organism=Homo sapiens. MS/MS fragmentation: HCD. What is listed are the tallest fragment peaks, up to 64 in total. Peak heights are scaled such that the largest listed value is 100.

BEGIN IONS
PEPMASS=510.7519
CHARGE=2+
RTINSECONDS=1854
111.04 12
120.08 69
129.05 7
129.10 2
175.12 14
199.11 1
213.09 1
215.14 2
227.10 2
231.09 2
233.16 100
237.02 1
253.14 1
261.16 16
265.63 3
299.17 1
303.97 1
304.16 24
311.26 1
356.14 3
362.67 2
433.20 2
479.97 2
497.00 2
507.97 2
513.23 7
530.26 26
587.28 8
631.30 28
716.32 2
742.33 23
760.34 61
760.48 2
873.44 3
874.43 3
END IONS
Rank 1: FIETPEER (0.99)
Modified residues: none
Precursor mass error: -3.1 ppm
Explained intensity: 88%
Precursor neutral mass: 1019.489 Da
Stretches of unproven order: F1-I2
Peak identities: Imm-F (120.08) | y1 (175.12) | int. TP (199.11) | int. ET-H2O (213.09) | int. PE (227.10) | int. ET (231.09) | a2 (233.16) | b2 (261.16) | y4++ (265.63) | y2 (304.16) | int. PEE (356.14) | y3 (433.20) | y4-NH3 (513.23) | y4 (530.26) | y5 (631.30) | y6-H2O (742.33) | y6 (760.34)